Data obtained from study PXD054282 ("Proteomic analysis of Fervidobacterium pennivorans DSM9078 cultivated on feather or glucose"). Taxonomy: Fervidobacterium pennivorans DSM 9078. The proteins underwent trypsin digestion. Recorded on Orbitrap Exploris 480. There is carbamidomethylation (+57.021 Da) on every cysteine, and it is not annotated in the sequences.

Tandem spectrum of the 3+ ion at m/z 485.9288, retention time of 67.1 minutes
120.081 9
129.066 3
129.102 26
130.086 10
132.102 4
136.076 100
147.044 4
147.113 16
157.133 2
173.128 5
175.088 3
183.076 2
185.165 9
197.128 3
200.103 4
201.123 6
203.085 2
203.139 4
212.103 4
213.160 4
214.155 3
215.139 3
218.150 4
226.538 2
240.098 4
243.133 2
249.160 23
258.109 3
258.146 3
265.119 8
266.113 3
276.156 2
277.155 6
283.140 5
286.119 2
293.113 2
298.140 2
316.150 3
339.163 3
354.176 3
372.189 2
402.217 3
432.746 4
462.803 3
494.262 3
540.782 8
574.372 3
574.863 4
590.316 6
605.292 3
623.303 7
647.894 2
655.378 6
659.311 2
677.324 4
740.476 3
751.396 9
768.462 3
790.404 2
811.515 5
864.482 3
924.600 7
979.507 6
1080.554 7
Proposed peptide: YLVTDIKEAFEK
Probability: 99%
PTMs: none
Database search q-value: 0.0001
Protein match: Flagellar biosynthesis protein FlhF (Ferpe_0176, U3GJI6)
Protein positions: 6-17
Observed mass: 1454.765 Da
Ion assignments: 147.113 y1; 276.156 y2; 494.262 y4; 623.303 y5; 751.396 y6; 864.482 y7; 432.746 y7^2; 979.507 y8; 1080.554 y9; 540.782 y9^2; 590.316 y10^2; 277.155 b2; 129.102 y1-H2O; 130.086 y1-NH3; 258.146 y2-H2O; 605.292 y5-H2O; 249.160 a2; 173.128 VT-CO internal; 185.165 LV-CO internal; 201.123 VT internal; 213.160 LV internal; 298.140 VTD-H2O internal; 316.150 VTD internal; 120.081 Imm-F; 136.076 Imm-Y